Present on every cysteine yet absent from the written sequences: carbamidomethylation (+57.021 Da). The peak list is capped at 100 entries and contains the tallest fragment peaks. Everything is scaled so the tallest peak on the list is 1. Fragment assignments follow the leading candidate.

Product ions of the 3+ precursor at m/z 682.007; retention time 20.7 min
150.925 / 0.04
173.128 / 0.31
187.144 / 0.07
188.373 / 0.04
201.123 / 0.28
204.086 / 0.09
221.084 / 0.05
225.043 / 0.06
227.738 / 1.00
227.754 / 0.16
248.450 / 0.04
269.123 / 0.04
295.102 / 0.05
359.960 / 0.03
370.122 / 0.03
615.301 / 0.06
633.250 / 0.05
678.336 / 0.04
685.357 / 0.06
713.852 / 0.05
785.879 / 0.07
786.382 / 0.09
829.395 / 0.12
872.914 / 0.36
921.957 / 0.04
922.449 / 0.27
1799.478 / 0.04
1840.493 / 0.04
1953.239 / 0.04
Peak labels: 685.357 = y6 | 678.336 = y13^2 | 713.852 = y14^2 | 785.879 = y16^2 | 829.395 = y17^2 | 872.914 = y18^2 | 922.449 = y19^2 | 615.301 = y19^3 | 201.123 = b2 | 173.128 = a2 | 786.382 = y16^2 iso1
Peptide: TVVSSGSAAGEGEARPSTPQR, 90%
Modifications: none | Calculated mass: 2042.9981 Da | Cleavages seen: 7 of 20 | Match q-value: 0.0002 | Measured neutral mass: 2042.999 Da

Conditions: Protease for the digest: trypsin. Precursor fragmentation: HCD.